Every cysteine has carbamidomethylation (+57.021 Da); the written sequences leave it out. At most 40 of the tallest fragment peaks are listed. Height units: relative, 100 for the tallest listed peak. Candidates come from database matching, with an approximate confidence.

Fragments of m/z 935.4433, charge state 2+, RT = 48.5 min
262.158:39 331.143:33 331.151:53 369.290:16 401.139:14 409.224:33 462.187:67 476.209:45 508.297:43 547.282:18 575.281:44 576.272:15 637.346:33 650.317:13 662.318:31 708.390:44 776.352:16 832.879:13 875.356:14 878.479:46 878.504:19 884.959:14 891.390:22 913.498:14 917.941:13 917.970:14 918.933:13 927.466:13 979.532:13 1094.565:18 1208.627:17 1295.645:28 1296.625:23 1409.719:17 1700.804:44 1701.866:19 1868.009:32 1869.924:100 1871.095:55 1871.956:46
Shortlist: {"AVCMISNN[Deamidated]TAVAEVFSR": "very high, 99%"}
Modifications: deamidation on N8
Monoisotopic mass: 1868.8761 Da
Mass error: -2.2 ppm
Intensity explained: 43%
Cleavages seen: 11 of 16
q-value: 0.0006
Measured neutral mass: 1868.872 Da
Stretches of unproven order: A1-C3, A10-A12, S16-R17
Interpreted peaks:
262.158 y_2
331.143 b_3
409.224 y_3
462.187 b_4
508.297 y_4
547.282 a_5
575.281 b_5
637.346 y_5
662.318 b_6
776.352 b_7
878.479 y_8
891.390 b_8
979.532 y_9
1094.565 y_10
1208.627 y_11
1295.645 y_12

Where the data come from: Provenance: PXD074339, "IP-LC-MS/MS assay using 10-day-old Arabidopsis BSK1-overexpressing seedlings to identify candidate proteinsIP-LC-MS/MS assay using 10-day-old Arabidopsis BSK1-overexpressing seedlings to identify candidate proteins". The biological material was derived from Arabidopsis thaliana. Sample conditions: material: seedlings; time: 10 days; extract: anti-GFP immunoprecipitation. Enzyme: trypsin. Spectra were acquired by CID fragmentation; the instrument was timsTOF Pro.